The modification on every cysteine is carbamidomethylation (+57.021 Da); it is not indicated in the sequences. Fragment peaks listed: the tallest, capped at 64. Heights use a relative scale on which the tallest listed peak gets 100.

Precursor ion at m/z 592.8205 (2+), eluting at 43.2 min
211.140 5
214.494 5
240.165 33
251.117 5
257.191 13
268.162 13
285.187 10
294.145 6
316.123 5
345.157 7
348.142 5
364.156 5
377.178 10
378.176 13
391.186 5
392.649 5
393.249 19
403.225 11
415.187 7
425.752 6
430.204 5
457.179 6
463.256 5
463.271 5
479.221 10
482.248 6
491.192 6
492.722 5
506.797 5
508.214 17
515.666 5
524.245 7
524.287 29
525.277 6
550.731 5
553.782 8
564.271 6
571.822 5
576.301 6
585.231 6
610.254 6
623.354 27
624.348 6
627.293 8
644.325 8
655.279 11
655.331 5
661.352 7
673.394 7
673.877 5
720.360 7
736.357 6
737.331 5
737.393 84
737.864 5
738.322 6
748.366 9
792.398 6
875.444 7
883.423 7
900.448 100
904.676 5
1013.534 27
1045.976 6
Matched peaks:
393.249 → y3 +FVK
524.287 → y4 +M
623.354 → y5 +V
737.393 → y6 +N
900.448 → y7 +Y
1013.534 → y8 +L
285.187 → b2 +K[Carbamyl]L
661.352 → b5 +YNV
792.398 → b6 +M
720.360 → y6-NH3
883.423 → y7-NH3
268.162 → b2-NH3
644.325 → b5-NH3
257.191 → a2
345.157 → NVM internal
377.178 → YNV internal
508.214 → YNVM internal
ID: K[Carbamyl]LYNVMFVK
Reliability: very likely
Lower-ranked matches: [Carbamyl]-KLYNVMFVK [long shot]
Too few site-determining ions to place the modification firmly.
Modifications: carbamylation on K1 | Elemental formula: C56H89N13O13S | Share of listed intensity explained: 55% | Cleavages seen: 6 of 8

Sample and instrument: Conditions of this sample: organism: Macaca fascicularis; material: sperm. The proteins were cleaved with trypsin. The peptides were measured on timsTOF Pro.